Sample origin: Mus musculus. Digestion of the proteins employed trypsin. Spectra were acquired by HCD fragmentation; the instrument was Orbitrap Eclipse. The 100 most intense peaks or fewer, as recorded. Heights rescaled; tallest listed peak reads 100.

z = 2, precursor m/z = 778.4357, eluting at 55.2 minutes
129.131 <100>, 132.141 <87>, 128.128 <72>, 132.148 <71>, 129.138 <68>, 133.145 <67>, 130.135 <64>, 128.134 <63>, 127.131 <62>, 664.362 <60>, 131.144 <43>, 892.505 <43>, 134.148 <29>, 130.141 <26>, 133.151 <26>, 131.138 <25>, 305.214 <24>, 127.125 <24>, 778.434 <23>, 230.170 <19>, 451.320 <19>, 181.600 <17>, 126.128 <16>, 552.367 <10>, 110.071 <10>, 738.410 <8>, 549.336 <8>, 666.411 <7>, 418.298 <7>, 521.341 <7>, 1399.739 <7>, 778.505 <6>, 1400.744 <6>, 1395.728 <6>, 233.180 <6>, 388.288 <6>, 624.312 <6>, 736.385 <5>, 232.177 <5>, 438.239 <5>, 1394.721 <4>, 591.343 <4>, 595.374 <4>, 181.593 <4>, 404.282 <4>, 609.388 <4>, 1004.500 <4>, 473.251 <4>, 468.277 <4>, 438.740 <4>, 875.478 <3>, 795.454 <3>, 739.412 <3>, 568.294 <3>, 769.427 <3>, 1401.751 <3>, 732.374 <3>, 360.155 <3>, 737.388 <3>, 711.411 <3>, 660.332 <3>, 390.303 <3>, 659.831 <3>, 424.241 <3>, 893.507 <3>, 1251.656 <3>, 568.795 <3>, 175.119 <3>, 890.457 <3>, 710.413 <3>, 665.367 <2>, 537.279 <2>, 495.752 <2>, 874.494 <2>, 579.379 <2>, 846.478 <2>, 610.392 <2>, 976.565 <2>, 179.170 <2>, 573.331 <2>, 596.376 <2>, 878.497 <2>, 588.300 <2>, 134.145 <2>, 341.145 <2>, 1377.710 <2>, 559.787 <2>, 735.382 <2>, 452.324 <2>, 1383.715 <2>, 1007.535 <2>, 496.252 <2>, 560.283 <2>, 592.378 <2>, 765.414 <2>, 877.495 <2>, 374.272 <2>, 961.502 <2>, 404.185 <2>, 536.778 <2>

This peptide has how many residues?
Length: 8 residues.

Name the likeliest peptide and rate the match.
(+304.21)-PFDPENTK(+304.21) (high)

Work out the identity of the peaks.
y1 451.320, y2 552.367, y3 666.411, y4 795.454, y5 892.505, y6 1007.535, b2 549.336, b3 664.362, b5 890.457, b6 1004.500, y5-H2O 874.494, y5-NH3 875.478, y5-NH3 2+ 438.239, y6-NH3 2+ 495.752, a1 374.272, a2 521.341, precursor-H2O 2+ 769.427, precursor 2+ 778.434, int. PEN 341.145, int. FDP 360.155, intact tag 305.214, reporter 126.128, reporter 127.125, reporter 127.131, reporter 128.128, reporter 128.134, reporter 129.131, reporter 129.138, reporter 130.135, reporter 130.141, reporter 131.138, reporter 131.144, reporter 132.141, reporter 132.148, reporter 133.145, reporter 133.151, reporter 134.145, reporter 134.148, y5-NH3 2+ iso1 438.740, y1 iso1 452.324, y6-NH3 2+ iso1 496.252, b3 iso1 665.367, y5 iso1 893.507